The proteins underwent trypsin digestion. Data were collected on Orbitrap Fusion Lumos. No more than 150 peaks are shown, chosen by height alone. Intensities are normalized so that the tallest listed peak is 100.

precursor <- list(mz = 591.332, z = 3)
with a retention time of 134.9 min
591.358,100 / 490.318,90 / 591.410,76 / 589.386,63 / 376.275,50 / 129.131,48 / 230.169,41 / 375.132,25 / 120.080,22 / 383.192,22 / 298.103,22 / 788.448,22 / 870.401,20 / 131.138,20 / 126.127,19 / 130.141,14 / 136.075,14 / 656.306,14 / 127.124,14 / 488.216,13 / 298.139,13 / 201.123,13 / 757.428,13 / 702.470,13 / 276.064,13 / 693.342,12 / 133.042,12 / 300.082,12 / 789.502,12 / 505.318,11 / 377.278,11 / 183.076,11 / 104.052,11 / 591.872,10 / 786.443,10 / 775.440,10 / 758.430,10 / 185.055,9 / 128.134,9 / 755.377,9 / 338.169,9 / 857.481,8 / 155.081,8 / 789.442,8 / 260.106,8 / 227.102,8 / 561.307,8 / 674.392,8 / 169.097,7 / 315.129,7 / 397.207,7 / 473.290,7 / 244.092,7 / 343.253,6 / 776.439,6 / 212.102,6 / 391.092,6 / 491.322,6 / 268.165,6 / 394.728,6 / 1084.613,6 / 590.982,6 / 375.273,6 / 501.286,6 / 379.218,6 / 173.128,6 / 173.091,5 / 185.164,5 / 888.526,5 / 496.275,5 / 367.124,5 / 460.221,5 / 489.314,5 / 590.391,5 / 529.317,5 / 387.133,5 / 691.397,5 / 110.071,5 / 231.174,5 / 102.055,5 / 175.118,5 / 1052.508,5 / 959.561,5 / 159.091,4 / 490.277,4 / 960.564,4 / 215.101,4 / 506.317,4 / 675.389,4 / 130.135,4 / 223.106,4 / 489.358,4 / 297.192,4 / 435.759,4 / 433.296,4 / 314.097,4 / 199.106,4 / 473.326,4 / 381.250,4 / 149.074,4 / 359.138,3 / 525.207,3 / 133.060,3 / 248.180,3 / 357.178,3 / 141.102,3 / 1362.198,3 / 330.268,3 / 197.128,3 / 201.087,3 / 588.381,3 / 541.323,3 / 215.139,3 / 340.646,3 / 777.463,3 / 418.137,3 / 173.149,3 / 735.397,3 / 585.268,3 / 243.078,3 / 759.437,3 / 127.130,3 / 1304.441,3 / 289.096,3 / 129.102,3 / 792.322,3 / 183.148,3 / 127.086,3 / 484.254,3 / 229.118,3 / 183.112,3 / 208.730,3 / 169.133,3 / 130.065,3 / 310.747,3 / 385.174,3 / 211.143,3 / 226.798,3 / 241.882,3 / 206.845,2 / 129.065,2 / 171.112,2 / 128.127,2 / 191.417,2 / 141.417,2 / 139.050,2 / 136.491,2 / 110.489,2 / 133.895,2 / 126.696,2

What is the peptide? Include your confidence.
- MQDLPAVDLSLVNK(tmt) - firm

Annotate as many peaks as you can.
490.318 y2
589.386 y3
376.275 y1
129.131 reporter
230.169 whole tag
375.132 b3
383.192 int. PAVD
870.401 b8
131.138 reporter
126.127 reporter
130.141 reporter
656.306 b6
127.124 reporter
488.216 b4
702.470 y4
789.502 y5
377.278 y1 M+1
104.052 M immonium
128.134 reporter
755.377 b7
260.106 b2
397.207 int. DLPA
473.290 y2-NH3
491.322 y2 M+1
268.165 int. PAV
496.275 int. PAVDL
460.221 a4
590.391 y3 M+1
231.174 whole tag M+1
1052.508 b10-H2O
130.135 reporter
381.250 int. LPAV
357.178 int. QDL
585.268 b5
243.078 b2-NH3
127.130 reporter
128.127 reporter

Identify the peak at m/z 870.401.
The peak at m/z 870.401 is the ion b8, which here means the first 8 residues (MQDLPAVD), charge 1+.

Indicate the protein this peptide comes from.
Kynureninase (KYNU, A0ABI7Z8V6), residues 51 to 64.

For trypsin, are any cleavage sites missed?
None were missed.

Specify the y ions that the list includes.
y1, y2, y3, y4 and y5.